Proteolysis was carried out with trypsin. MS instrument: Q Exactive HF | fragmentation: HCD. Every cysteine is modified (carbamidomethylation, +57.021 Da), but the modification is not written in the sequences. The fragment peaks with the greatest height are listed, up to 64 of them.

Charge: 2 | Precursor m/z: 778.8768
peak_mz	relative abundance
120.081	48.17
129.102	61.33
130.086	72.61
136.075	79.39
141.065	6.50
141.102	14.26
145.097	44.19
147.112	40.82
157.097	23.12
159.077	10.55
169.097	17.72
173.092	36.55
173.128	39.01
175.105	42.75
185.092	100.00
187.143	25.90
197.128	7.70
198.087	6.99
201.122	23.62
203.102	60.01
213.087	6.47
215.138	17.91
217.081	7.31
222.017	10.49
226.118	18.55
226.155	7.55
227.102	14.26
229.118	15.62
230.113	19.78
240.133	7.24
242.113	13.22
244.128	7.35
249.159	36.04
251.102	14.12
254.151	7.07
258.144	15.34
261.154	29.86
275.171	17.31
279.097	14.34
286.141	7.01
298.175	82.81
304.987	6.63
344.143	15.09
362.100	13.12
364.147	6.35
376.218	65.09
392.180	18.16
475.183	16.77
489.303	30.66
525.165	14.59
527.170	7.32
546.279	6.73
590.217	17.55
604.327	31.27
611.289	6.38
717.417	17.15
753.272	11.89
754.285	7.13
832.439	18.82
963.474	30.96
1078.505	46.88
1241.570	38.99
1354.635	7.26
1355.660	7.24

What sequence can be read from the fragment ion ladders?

The neutral mass of the precursor (m/z 778.8768, 2+) is 1555.739 Da.

The y ladder begins at 19.018 (water plus a proton) and is read from the C-terminus:
y1 147.112: +128.094 = K
y2 275.171: +128.059 = Q
y3 376.218: +101.047 = T
y4 489.303: +113.085 = L/I
y5 604.327: +115.024 = D
y6 717.417: +113.090 = L/I
y7 832.439: +115.022 = D
y8 963.474: +131.035 = M
y9 1078.505: +115.031 = D
y10 1241.570: +163.065 = Y
Gap from the last y ion to MH+: 315.18 = a gap, not read here

Putting the steps together: [315.18 Da]YDMDLDLTQK. This is not a full sequence. Leu and Ile weigh the same, so both are written L.

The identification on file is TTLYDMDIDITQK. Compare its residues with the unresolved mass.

The gap of 315.18 is TTL, calculated 315.179.
The whole peptide comes to 1555.744 Da, against 1555.739 measured.

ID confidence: very high
Ions assigned:
- 147.11: y1+
- 275.17: y2+
- 376.22: y3+
- 489.30: y4+
- 604.33: y5+
- 717.42: y6+
- 832.44: y7+
- 963.47: y8+
- 1078.51: y9+
- 1241.57: y10+
- 203.10: b2+
- 129.10: y1-H2O+
- 130.09: y1-NH3+
- 258.14: y2-NH3+
- 185.09: b2-H2O+
- 298.18: b3-H2O+
- 175.11: a2+
- 187.14: int(TL-CO)
- 197.13: int(TL-H2O)
- 201.12: int(DI-CO)
- 215.14: int(TL)
- 229.12: int(DI)
- 230.11: int(TQ)
- 251.10: int(YD-CO)
- 279.10: int(YD)
- 344.14: int(DID)
- 362.10: int(DMD)
- 392.18: int(LYD)
- 475.18: int(DMDI)
- 525.17: int(YDMD)
- 136.08: imm. Y